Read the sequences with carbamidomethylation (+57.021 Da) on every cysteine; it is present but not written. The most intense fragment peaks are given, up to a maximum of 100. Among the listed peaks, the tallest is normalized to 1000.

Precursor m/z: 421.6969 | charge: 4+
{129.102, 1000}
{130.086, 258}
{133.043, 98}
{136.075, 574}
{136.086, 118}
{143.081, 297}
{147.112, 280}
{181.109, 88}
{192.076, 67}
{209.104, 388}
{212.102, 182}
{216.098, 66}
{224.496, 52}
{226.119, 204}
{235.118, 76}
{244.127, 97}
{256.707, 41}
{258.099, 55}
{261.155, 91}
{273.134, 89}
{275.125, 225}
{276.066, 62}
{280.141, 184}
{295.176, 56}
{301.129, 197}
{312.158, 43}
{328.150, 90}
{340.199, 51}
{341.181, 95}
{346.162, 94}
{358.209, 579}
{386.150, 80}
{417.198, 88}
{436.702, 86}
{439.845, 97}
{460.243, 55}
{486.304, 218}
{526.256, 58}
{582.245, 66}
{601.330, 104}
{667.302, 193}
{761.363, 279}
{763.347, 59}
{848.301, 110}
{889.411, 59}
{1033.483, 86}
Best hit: AAAHHYGSQCDKPNK
Posterior probability: 99%
Precursor error: +0.1 ppm
Precursor neutral mass: 1682.758 Da
Residues whose order the peaks leave open: A3-H4, H5-Y6, G7-S8
Peaks accounted for:
- y1-18, 129.10
- y3, 358.21
- immonium Y, 136.08
- internal-AH, 209.10
- b2, 143.08
- y1, 147.11
- y6, 761.36
- y1-17, 130.09
- internal-HH, 275.13
- y4, 486.30
- internal-HY, 301.13
- y11(2+), 667.30
- internal-AAH, 280.14
- internal-PN, 212.10
- y5, 601.33
- immonium C(cam), 133.04
- y2-17, 244.13
- y3-17, 341.18
- internal-AHH, 346.16
- y2, 261.16
- internal-HY-28, 273.13
- p-18(4+), 417.20
- internal-AH-28, 181.11
- y7-17(2+), 436.70
- y9, 1033.48
- internal-SQ, 216.10
- internal-CD, 276.07
- y7, 889.41
- y3-18, 340.20

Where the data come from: The sample was prepared from Xenopus tropicalis. Recorded for this sample: material: whole embryo lysate, soluble fraction; genotype: mink1 crispant; treatment: Cas9 with mink1 sgRNA injection; time: stage 12. Run on LTQ Orbitrap Elite.